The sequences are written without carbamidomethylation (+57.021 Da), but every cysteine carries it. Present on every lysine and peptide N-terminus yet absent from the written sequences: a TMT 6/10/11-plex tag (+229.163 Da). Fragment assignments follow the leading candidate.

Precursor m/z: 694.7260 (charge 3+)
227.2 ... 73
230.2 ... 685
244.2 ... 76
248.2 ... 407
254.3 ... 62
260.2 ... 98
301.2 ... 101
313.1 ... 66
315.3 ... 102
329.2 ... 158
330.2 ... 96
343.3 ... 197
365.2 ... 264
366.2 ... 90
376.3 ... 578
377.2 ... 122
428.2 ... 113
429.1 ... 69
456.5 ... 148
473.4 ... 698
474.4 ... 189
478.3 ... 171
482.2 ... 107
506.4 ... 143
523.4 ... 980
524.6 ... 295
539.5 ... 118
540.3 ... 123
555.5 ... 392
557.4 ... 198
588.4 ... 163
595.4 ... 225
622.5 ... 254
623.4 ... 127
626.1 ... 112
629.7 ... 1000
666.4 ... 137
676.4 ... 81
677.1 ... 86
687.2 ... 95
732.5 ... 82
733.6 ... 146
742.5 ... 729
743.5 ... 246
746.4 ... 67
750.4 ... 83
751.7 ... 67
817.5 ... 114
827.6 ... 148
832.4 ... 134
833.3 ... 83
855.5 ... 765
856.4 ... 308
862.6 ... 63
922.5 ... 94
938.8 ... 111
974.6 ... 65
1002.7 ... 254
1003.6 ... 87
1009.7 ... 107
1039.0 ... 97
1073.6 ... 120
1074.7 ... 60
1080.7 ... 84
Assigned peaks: y1 +K (376.3), y2 +F (523.4), y3 +V (622.5), y4 +Q (750.4), y6 +GD (922.5), y7 +S (1009.7), y8 +A (1080.7), b1 +L (343.3), b5 (742.5), b6 +L (855.5), b7 +F (1002.7), b8 +A (1073.6), y4-H2O (732.5), a1 (315.3), a7 (974.6), y1 isotope (377.2), y3 isotope (623.4), b5 isotope (743.5), b6 isotope (856.4), b7 isotope (1003.6), b8 isotope (1074.7)
First choice: LGNDLLFASGDQVFK (99%)
Mods: only the fixed ones; Theoretical neutral mass: 2081.1563 Da; Precursor mass error: -0.1 ppm; Matched intensity: 41%; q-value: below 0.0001; Source protein: Macrophage-stimulating protein receptor (Mst1r, Q62190); Position in protein: 507-521; Taxon: Mus musculus

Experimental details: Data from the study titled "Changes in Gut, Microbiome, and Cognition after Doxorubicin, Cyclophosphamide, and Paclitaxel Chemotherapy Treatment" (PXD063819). The sample material stems from Mus musculus. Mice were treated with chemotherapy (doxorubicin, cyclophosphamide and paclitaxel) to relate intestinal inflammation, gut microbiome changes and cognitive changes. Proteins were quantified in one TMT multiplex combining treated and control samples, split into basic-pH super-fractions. Proteins were proteolysed with trypsin. Data were collected on Orbitrap Eclipse. The fragment scans are low resolution (about ±0.5 m/z).